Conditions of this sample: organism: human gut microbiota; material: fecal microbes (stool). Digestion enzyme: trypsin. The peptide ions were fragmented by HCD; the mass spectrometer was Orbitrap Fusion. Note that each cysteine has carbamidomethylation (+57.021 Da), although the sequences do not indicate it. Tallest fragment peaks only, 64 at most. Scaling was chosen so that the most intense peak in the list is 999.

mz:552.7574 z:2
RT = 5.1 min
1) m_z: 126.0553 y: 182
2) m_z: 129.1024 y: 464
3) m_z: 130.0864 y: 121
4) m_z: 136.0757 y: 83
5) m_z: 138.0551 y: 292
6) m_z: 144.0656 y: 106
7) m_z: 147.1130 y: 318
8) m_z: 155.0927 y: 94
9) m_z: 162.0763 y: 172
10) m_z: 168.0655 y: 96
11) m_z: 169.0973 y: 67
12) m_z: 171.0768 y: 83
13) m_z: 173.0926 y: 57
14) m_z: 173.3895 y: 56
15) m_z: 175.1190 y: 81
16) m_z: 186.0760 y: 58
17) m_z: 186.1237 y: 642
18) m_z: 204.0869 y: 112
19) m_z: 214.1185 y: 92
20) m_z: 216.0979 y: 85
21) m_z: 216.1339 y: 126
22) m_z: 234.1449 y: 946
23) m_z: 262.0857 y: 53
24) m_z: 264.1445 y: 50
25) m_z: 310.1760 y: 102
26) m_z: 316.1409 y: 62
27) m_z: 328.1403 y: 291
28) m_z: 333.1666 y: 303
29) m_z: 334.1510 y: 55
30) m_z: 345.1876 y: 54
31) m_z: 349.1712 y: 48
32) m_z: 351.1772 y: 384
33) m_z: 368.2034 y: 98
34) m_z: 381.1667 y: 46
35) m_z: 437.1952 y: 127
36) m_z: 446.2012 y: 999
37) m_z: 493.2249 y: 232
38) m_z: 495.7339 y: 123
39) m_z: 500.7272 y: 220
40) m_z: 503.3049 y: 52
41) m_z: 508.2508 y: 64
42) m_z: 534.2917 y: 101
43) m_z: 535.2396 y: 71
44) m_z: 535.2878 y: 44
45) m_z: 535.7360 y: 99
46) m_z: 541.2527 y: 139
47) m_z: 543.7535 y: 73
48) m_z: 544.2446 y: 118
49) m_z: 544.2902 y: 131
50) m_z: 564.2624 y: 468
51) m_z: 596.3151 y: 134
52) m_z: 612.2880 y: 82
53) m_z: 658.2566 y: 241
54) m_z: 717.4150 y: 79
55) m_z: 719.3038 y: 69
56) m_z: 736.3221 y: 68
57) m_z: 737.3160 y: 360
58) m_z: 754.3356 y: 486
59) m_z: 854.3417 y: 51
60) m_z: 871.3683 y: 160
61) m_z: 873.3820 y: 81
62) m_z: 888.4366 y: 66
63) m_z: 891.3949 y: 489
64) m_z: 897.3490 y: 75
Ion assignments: y(1) 147.1130 | y(2) 234.1449 | y(3) 349.1712 | y(5) 493.2249 | y(6) 564.2624 | y(7) 754.3356 | y(8) 891.3949 | y(8)++ 446.2012 | y(9)++ 495.7339 | b(2) 214.1185 | b(3) 351.1772 | b(4) 541.2527 | b(5) 612.2880 | b(8) 871.3683 | y(1)-H2O 129.1024 | y(1)-NH3 130.0864 | y(2)-H2O 216.1339 | y(7)-H2O 736.3221 | y(7)-NH3 737.3160 | y(8)-H2O 873.3820 | y(8)-H2O++ 437.1952 | b(3)-H2O 333.1666 | b(3)-NH3 334.1510 | b(8)-NH3 854.3417 | a(2) 186.1237 | precursor-H2O++ 543.7535 | precursor-NH3++ 544.2446 | internal-AGS 216.0979 | internal-HW[+3.9949] 328.1403
Candidate sequences:
- NVHW[+3.9949]AGSDSK [90%]
Elemental formula: C46H69N15O17; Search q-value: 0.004; Observed mass: 1103.500 Da; Order not fixed by the main ion series: G6-S7